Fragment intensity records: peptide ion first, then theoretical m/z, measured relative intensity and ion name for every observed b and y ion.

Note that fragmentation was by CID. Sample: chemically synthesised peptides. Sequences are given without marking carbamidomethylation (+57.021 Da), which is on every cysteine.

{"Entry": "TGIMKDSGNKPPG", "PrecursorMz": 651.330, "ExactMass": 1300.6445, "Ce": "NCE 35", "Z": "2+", "masses": [270.145, 272.160, 398.240, 403.201, 450.233, 512.283, 515.753, 516.761, 531.296, 565.287, 569.304, 572.295, 600.806, 613.814, 656.336, 733.355, 771.363, 790.376, 899.458, 904.419, 1030.499, 1032.514, 1129.567], "heights": [65, 9, 4, 4, 3, 2, 10, 5, 3, 25, 4, 6, 2, 3, 3, 5, 18, 4, 13, 12, 7, 100, 3], "ann": ["y(3)", "b(3)", "y(4)", "b(4)", "y(9)(2+)", "y(5)", "y(10)(2+)", "b(10)(2+)", "b(5)", "b(11)(2+)", "y(6)", "y(11)(2+)", "y(12)(2+)", "b(12)(2+)", "y(7)", "b(7)", "y(8)", "b(8)", "y(9)", "b(9)", "y(10)", "b(10)", "b(11)"]}

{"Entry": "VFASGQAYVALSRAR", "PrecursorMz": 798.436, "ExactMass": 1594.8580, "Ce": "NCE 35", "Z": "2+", "masses": [246.156, 247.144, 318.181, 386.743, 402.257, 405.213, 462.235, 468.275, 489.289, 503.793, 567.823, 590.293, 596.333, 602.373, 639.849, 661.330, 673.410, 675.368, 711.380, 748.902, 772.479, 824.394, 923.462, 935.542, 994.499, 1006.579, 1107.583, 1134.638, 1191.659, 1278.691, 1349.728, 1350.716, 1421.754], "heights": [8, 25, 17, 12, 12, 8, 12, 12, 21, 12, 25, 12, 46, 21, 67, 25, 46, 100, 8, 71, 50, 21, 12, 38, 12, 33, 8, 8, 12, 17, 17, 38, 62], "ann": ["y(2)", "b(2)", "b(3)", "y(7)(2+)", "y(3)", "b(4)", "b(5)", "y(8)(2+)", "y(4)", "y(9)(2+)", "y(10)(2+)", "b(6)", "y(11)(2+)", "y(5)", "y(12)(2+)", "b(7)", "y(6)", "y(13)(2+)", "b(14)(2+)", "y(14)(2+)", "y(7)", "b(8)", "b(9)", "y(8)", "b(10)", "y(9)", "b(11)", "y(10)", "y(11)", "y(12)", "y(13)", "b(13)", "b(14)"]}

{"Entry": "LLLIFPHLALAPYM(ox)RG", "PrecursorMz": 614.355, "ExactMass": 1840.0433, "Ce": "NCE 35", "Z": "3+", "masses": [227.175, 320.150, 340.259, 355.668, 453.344, 509.826, 542.239, 566.368, 572.800, 600.412, 601.887, 621.327, 639.292, 694.861, 710.329, 751.403, 807.945, 823.413, 864.487, 894.450, 1018.645, 1202.766], "heights": [8, 7, 6, 3, 3, 2, 1, 6, 3, 1, 11, 2, 21, 24, 4, 31, 100, 2, 4, 1, 1, 2], "ann": ["b(2)", "y(5)(2+)", "b(3)", "y(6)(2+)", "b(4)", "b(9)(2+)", "y(4)", "b(10)(2+)", "y(10)(2+)", "b(5)", "b(11)(2+)", "y(11)(2+)", "y(5)", "y(12)(2+)", "y(6)", "y(13)(2+)", "y(14)(2+)", "y(7)", "y(15)(2+)", "y(8)", "b(9)", "b(11)"]}

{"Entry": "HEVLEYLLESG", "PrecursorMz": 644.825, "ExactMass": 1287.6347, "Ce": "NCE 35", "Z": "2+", "masses": [292.114, 405.198, 442.729, 479.261, 499.271, 518.282, 563.793, 607.309, 608.304, 681.345, 771.367, 810.388, 884.451, 997.535, 1126.578], "heights": [6, 7, 7, 3, 24, 9, 84, 100, 24, 7, 10, 2, 30, 27, 21], "ann": ["y(3)", "y(4)", "b(7)(2+)", "b(4)", "b(8)(2+)", "y(5)", "b(9)(2+)", "b(10)(2+)", "b(5)", "y(6)", "b(6)", "y(7)", "b(7)", "b(8)", "b(9)"]}

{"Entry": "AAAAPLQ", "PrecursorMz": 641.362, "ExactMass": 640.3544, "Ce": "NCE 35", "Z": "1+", "masses": [260.160, 285.156, 357.213, 382.208, 428.250, 495.293, 499.287, 570.325], "heights": [3, 2, 100, 3, 15, 25, 9, 6], "ann": ["y(2)", "b(4)", "y(3)", "b(5)", "y(4)", "b(6)", "y(5)", "y(6)"]}

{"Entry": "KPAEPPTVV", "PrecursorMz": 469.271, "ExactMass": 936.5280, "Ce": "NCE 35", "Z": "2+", "masses": [217.155, 226.155, 297.192, 361.198, 410.732, 415.255, 426.235, 512.308, 523.287, 721.388, 820.456], "heights": [8, 2, 1, 2, 100, 3, 46, 40, 1, 25, 48], "ann": ["y(2)", "b(2)", "b(3)", "b(7)(2+)", "b(8)(2+)", "y(4)", "b(4)", "y(5)", "b(5)", "b(7)", "b(8)"]}

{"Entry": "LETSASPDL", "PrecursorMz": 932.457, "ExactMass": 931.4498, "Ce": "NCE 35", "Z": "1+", "masses": [344.182, 431.214, 502.251, 589.283, 686.336, 690.330, 801.362, 819.373], "heights": [33, 58, 15, 100, 2, 52, 36, 4], "ann": ["y(3)", "y(4)", "y(5)", "y(6)", "b(7)", "y(7)", "b(8)", "y(8)"]}